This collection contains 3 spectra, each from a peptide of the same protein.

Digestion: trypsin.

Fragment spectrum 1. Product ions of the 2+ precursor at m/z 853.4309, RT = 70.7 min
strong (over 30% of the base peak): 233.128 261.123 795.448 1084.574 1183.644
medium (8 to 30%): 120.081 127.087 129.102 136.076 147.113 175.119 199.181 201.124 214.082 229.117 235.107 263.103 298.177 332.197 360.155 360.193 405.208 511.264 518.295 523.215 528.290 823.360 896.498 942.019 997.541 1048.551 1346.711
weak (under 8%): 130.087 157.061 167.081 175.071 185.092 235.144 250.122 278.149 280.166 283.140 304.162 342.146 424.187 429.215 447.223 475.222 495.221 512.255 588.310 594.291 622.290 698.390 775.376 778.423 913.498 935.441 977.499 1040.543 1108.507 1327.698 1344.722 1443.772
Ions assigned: 175.119 (y1 +R), 528.290 (y5), 698.390 (y7 +GL), 795.448 (y8 +P), 896.498 (y9 +T), 997.541 (y10 +T), 1084.574 (y11 +S), 1183.644 (y12 +V), 1346.711 (y13 +Y), 1443.772 (y14 +P), 263.103 (b2 +DF), 360.155 (b3 +P), 523.215 (b4 +Y), 622.290 (b5 +V), 511.264 (y5-NH3), 778.423 (y8-NH3), 342.146 (b3-H2O), 235.107 (a2), 495.221 (a4), 594.291 (a5), 233.128 (int PY-CO), 261.123 (int PY), 283.140 (int PNA), 360.193 (int PYV), 447.223 (int PYVS), 120.081 (imm. F), 136.076 (imm. Y)
Proposed peptides:
#1 DFPYVSTTPGLPNAAR [almost certain, 99%]

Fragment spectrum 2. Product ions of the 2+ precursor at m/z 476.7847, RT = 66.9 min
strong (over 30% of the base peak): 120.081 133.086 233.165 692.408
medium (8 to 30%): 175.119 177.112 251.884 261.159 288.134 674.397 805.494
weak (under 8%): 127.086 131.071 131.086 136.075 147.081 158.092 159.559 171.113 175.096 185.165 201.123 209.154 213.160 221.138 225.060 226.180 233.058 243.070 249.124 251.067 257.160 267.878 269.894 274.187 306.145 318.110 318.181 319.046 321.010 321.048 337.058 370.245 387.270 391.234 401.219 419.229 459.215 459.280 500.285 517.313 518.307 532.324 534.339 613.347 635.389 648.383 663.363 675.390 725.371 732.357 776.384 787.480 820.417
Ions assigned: 175.119 (y1 +R), 274.187 (y2 +V), 387.270 (y3 +L), 534.339 (y4 +F), 635.389 (y5 +T), 692.408 (y6 +G), 805.494 (y7 +I), 261.159 (b2 +FI), 318.181 (b3 +G), 419.229 (b4 +T), 158.092 (y1-NH3), 257.160 (y2-NH3), 370.245 (y3-NH3), 517.313 (y4-NH3), 674.397 (y6-H2O), 787.480 (y7-H2O), 401.219 (b4-H2O), 233.165 (a2), 391.234 (a4), 171.113 (int IG), 185.165 (int LV-CO), 213.160 (int LV), 249.124 (int TF), 288.134 (int GTF-H2O), 306.145 (int GTF), 120.081 (imm. F)
Proposed peptides:
#1 FIGTFLVR [almost certain, 99%]

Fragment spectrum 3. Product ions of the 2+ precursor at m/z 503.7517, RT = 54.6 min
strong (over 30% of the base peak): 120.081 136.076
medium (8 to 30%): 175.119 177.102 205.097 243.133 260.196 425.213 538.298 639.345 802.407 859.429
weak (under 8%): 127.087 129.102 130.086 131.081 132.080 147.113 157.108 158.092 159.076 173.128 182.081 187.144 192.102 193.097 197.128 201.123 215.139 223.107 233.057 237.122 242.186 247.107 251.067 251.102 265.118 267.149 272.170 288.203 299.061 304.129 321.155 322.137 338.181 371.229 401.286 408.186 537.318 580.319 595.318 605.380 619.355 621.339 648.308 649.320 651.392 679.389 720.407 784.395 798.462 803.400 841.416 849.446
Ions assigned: 175.119 (y1 +R), 338.181 (y2 +Y), 425.213 (y3 +S), 538.298 (y4 +L), 639.345 (y5 +T), 802.407 (y6 +Y), 859.429 (y7 +G), 205.097 (b2 +FG), 157.108 (y1-H2O), 158.092 (y1-NH3), 321.155 (y2-NH3), 408.186 (y3-NH3), 621.339 (y5-H2O), 784.395 (y6-H2O), 841.416 (y7-H2O), 177.102 (a2), 173.128 (int LS-CO), 187.144 (int TL-CO), 197.128 (int TL-H2O), 201.123 (int LS), 215.139 (int TL), 223.107 (int SY-CO), 237.122 (int YT-CO), 247.107 (int YT-H2O), 251.102 (int SY), 265.118 (int YT), 304.129 (int GYT-H2O), 322.137 (int GYT), 120.081 (imm. F), 136.076 (imm. Y)
Proposed peptides:
#1 FGYTLSYR [almost certain, 99%]

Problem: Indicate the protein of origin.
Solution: Myosin (PTSG_03041, F2U432, Salpingoeca rosetta).

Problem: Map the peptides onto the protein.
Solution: DFPYVSTTPGLPNAAR (223-238), FIGTFLVR (813-820), FGYTLSYR (826-833).

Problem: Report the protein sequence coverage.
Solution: 32 of 976 residues, which is 3%.